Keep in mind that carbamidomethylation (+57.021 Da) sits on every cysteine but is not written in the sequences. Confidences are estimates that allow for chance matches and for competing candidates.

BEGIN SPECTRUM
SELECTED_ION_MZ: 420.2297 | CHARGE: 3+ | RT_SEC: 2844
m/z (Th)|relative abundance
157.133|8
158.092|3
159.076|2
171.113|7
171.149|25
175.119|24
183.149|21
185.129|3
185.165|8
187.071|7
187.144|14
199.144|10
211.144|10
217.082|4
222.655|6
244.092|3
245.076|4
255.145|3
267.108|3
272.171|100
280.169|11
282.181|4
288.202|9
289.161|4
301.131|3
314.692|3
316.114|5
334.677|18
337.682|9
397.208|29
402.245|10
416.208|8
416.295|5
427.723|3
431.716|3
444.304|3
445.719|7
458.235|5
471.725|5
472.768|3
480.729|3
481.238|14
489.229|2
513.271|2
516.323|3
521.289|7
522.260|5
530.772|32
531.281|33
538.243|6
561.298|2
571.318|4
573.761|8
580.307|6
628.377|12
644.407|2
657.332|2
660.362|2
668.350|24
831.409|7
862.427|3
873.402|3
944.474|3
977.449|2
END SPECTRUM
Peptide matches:
1. VVVATDDDRIR (99%)
Modifications: none
Theoretical neutral mass: 1257.6677 Da
Bonds covered: 9 of 10
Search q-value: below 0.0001
Organism: Ruegeria pomeroyi
Fragment annotation: 158.092 -> y_1-NH3; 171.149 -> a_2; 175.119 -> y_1; 199.144 -> b_2; 222.655 -> y_3++; 280.169 -> y_4++; 288.202 -> y_2; 337.682 -> y_5++; 444.304 -> y_3; 445.719 -> y_7++; 481.238 -> y_8++; 522.260 -> y_9-NH3++; 530.772 -> y_9++; 580.307 -> y_10++; 657.332 -> y_5-NH3; 873.402 -> y_7-NH3
Likely also present: AVLDSDVEKER (3+), giving 171.113 -> b_2; 561.298 -> y_4; 660.362 -> y_5; 862.427 -> y_7; 977.449 -> y_8

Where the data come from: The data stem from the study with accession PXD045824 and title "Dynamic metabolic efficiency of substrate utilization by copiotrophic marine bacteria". Species in the dataset: Alteromonas macleodii and Ruegeria pomeroyi DSS-3. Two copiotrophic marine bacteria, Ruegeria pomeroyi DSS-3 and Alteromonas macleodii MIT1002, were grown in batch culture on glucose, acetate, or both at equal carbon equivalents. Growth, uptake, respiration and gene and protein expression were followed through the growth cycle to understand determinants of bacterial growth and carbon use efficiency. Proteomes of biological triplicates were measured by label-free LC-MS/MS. Sample conditions: strain: DSS-3; material: cells; medium: acetate. The protease used was trypsin. Spectra were acquired on Orbitrap Fusion.